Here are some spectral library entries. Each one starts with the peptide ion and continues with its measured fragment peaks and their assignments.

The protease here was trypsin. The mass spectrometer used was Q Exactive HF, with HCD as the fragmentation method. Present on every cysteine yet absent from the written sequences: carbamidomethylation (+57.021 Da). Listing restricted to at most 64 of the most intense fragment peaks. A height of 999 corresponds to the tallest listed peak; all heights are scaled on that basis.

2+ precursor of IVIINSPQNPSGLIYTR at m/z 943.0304
152.798[45] 175.120[114][y1] 185.165[274][a2] 199.180[74] 202.082[51][internal NS]
213.160[934][b2] 226.119[57][internal PQ] 227.173[57] 276.166[109][y2] 281.219[61]
302.080[250] 315.166[61][internal INS] 326.243[882][b3] 340.163[60][internal PQN] 341.219[168][internal IIN]
411.332[64][a4] 428.249[67][internal IINS] 439.230[358][y3] 439.329[181][b4] 443.474[51]
527.322[100] 552.313[184][y4] 623.335[242][y11 2+] 640.401[68][b6] 901.503[94]
906.501[739][y8] 916.512[228] 934.495[57] 1020.531[106][y9] 1245.662[999][y11]
1332.700[548][y12] 1333.684[173] 1429.734[80][y13-NH3] 1446.737[649][y13] 1559.807[187][y14]
1672.931[60][y15]
Chance of being right: 0.99

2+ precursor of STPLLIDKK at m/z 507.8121
116.071[170] 120.081[13] 129.102[160][y1-H2O] 130.086[36][y1-NH3] 136.076[12]
143.081[189] 147.113[87][y1] 157.097[15] 161.092[290][a2] 175.119[27]
183.149[231][internal PL-CO] 189.087[273][b2] 205.099[16] 210.159[29] 211.144[203][internal PL]
227.176[14][internal LL] 244.128[36][internal DK] 257.197[40][y2-H2O] 268.128[33][b3-H2O] 275.208[309][y2]
276.208[12] 302.088[27] 324.227[116][internal PLL] 390.235[77][y3] 399.222[27][b4]
404.769[64][y7-H2O 2+] 405.266[29] 409.317[31] 413.773[999][y7 2+] 437.312[51][internal PLLI]
439.254[28] 464.296[39][y8 2+] 470.295[13][internal LIDK] 476.287[12] 481.290[36]
482.271[14] 498.808[40][precursor-H2O 2+] 503.318[128][y4] 552.339[195][internal PLLID] 598.390[16][y5-H2O]
616.403[317][y5] 680.434[56][internal PLLIDK] 698.441[26] 711.477[10][y6-H2O] 729.487[150][y6]
826.539[591][y7]
Chance of being right: 0.99

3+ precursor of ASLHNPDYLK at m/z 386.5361
110.072[339][immonium H] 120.081[162] 129.102[282][y1-H2O] 130.086[206][y1-NH3] 131.081[115][a2]
136.076[999][immonium Y] 141.102[51] 143.118[59] 147.113[382][y1] 155.117[110]
159.077[53][b2] 173.129[208] 175.119[786] 183.113[209] 183.150[51]
185.165[63] 200.140[633] 201.123[68] 207.112[66] 208.752[181]
208.777[141] 213.087[54] 213.160[179] 223.155[40] 228.134[52]
230.628[42] 231.112[122] 235.144[617] 246.182[37] 251.150[161]
252.109[137] 258.144[159] 260.197[41][y2] 263.140[54] 271.176[42]
273.158[65] 276.155[111] 296.196[59] 300.134[185] 302.102[144]
320.172[47][internal SLH-H2O] 325.926[37] 338.181[118][internal SLH] 352.233[48] 370.245[142]
376.152[46][internal PDY] 399.204[58] 423.267[83][y3] 430.245[66] 443.726[363][y7 2+]
448.262[42] 452.224[123][internal SLHN] 460.250[464] 500.265[59][y8 2+] 510.255[705]
523.266[46][b5] 543.782[119][y9 2+] 545.309[407] 573.336[179] 609.327[219]
635.343[217][y5] 674.381[103] 749.386[210][y6] 886.438[58][y7]
Chance of being right: 0.99